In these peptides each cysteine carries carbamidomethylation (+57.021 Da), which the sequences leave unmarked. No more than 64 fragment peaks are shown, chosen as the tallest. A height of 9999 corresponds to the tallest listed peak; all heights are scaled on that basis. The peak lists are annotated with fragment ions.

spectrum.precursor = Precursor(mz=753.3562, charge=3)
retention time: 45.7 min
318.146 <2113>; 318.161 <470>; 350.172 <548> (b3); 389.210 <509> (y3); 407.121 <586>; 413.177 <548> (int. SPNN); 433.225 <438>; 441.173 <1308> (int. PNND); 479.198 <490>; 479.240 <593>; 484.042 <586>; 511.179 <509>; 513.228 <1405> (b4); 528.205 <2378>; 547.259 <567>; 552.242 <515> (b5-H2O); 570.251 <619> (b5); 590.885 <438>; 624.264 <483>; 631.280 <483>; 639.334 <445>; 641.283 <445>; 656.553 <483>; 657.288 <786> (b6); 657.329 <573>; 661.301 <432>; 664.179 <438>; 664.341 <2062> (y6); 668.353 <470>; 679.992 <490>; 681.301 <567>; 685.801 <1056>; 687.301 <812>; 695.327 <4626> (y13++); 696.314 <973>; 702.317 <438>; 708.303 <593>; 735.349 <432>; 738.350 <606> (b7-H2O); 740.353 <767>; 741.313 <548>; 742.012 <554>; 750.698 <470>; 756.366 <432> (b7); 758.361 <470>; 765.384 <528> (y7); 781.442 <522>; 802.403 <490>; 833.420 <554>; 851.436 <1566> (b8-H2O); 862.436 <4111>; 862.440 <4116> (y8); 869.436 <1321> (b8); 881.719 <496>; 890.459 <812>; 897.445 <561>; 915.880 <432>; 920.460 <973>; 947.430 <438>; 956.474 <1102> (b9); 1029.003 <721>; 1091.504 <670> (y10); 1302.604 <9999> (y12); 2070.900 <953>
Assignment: TTFYGSVLSPNNDPTGAFDVR
Match confidence: 0.99
Elemental formula: C100H148N26O34; Calculated monoisotopic mass: 2257.0651 Da; Share of listed intensity explained: 50%; Cleavages seen: 12 of 20; From protein: TonB-dependent outer membrane receptor (CCNA_01738, A0A0H3C848); Measured neutral mass: 2257.047 Da

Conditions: Species: Caulobacter vibrioides NA1000. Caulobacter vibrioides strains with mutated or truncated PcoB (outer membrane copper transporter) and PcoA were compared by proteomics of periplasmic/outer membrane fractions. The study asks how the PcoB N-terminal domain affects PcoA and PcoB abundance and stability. The proteins were cleaved with trypsin. Instrument: timsTOF Pro.